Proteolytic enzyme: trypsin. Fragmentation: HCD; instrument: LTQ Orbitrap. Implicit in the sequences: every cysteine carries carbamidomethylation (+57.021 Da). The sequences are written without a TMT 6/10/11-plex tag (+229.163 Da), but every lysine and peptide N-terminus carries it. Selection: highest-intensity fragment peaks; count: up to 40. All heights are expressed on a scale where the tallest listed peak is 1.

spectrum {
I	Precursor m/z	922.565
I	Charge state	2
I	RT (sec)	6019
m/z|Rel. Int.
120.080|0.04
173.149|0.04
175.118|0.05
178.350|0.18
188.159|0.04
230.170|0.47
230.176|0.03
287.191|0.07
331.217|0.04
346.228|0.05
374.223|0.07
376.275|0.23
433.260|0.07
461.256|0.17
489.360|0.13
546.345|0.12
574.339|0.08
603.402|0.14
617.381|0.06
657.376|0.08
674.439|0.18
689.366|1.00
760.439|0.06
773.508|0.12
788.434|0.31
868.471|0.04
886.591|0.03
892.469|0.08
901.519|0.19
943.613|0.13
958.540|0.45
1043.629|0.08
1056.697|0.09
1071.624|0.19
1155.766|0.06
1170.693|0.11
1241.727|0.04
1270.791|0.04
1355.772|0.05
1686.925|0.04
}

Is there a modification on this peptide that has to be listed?
None to report.

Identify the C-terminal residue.
Lysine, K.

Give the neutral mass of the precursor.
It comes to 1843.115 Da, via (m/z − 1.00728) × 2.

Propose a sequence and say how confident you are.
GSSIDVLGIVANLK, probability 99%

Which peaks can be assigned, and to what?
230.170 is cleaved tag; 287.191 is b1; 346.228 is a2; 374.223 is b2; 376.275 is y1; 433.260 is a3; 461.256 is b3; 489.360 is y2; 546.345 is a4; 574.339 is b4; 603.402 is y3; 674.439 is y4; 689.366 is b5; 760.439 is a6; 773.508 is y5; 788.434 is b6; 886.591 is y6; 901.519 is b7; 943.613 is y7; 958.540 is b8; 1043.629 is a9; 1056.697 is y8; 1071.624 is b9; 1155.766 is y9; 1170.693 is b10; 1241.727 is b11; 1270.791 is y10; 1355.772 is b12

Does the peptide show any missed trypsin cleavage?
It has none.